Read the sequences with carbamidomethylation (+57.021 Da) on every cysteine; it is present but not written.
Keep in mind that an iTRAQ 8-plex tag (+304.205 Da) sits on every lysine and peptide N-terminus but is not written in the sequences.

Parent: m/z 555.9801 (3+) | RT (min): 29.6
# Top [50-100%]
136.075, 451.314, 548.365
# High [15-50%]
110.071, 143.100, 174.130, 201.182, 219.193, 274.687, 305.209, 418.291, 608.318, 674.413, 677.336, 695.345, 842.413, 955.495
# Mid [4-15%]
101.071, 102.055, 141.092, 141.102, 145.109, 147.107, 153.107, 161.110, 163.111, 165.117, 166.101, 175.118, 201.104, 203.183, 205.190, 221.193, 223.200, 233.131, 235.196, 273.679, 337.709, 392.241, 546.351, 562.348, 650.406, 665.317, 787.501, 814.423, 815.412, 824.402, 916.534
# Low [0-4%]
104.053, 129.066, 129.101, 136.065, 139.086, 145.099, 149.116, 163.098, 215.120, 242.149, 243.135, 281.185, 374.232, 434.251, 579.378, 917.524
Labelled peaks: 451.314 y1 +K, 548.365 y2 +P, 274.687 y2 2+, 392.241 b1 +S, 608.318 b3 +TD, 695.345 b4 +S, 842.413 b5 +F, 955.495 b6 +L, 677.336 b4-H2O, 824.402 b5-H2O, 814.423 a5, 136.075 immonium Y, 305.209 intact tag
Match: STDSFLYPK
Posterior probability: 0.99
Lower-ranked matches: -
Error: -3.0 ppm
Share of listed intensity explained: 50%
Residues whose order the peaks leave open: T2-D3

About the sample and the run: The proteins underwent trypsin digestion. Mass spectrometer: Q Exactive.